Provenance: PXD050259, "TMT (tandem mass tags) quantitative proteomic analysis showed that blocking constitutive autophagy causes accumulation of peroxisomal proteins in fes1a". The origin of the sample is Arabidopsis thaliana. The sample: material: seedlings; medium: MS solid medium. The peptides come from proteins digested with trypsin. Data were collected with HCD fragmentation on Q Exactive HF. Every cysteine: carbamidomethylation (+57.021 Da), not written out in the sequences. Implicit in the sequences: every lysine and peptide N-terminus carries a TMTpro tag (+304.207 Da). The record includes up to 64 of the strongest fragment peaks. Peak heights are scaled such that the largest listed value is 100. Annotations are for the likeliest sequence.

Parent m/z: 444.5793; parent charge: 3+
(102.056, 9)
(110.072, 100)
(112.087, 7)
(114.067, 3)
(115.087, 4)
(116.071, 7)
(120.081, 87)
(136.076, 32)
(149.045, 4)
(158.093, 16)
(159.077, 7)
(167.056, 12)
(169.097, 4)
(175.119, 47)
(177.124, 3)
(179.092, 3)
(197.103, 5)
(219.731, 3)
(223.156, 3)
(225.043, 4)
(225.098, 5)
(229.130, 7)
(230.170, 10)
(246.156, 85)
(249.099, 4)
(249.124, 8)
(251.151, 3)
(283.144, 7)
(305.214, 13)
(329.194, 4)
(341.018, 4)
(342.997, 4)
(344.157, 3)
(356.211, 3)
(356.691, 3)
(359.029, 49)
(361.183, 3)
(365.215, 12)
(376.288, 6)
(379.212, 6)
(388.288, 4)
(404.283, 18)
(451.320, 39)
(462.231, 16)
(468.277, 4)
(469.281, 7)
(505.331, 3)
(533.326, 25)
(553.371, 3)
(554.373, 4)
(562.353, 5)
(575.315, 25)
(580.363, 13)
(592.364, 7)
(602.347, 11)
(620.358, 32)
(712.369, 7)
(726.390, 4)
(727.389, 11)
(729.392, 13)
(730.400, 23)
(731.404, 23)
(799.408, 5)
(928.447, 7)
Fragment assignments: imm(E) at 102.056; imm(H) at 110.072; imm(R-NH3) at 112.087; y1-NH3 at 158.093; y1 at 175.119; internal-SH-CO at 197.103; internal-HL-CO at 223.156; internal-SH at 225.098; y2-NH3 at 229.130; y2 at 246.156; internal-HL at 251.151; cleaved tag at 305.214; y3-NH3 at 344.157; y6²⁺ at 356.691; y3 at 361.183; a1 at 376.288; b4²⁺ at 379.212; b1 at 404.283; y4 at 462.231; a2 at 505.331; b2 at 533.326; y5 at 575.315; a3 at 592.364; b3-H2O at 602.347; b3 at 620.358; y6 at 712.369; y7 at 799.408; y8 at 928.447
Suggested sequence: VESHLTDAR
ID confidence: confident, 99%
Modifications: only the fixed ones
Monoisotopic mass: 1330.7166 Da
Mass error: -0.4 ppm
Matched intensity: 53%
Backbone bonds with an ion: 8 of 8
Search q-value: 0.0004
Observed mass: 1330.716 Da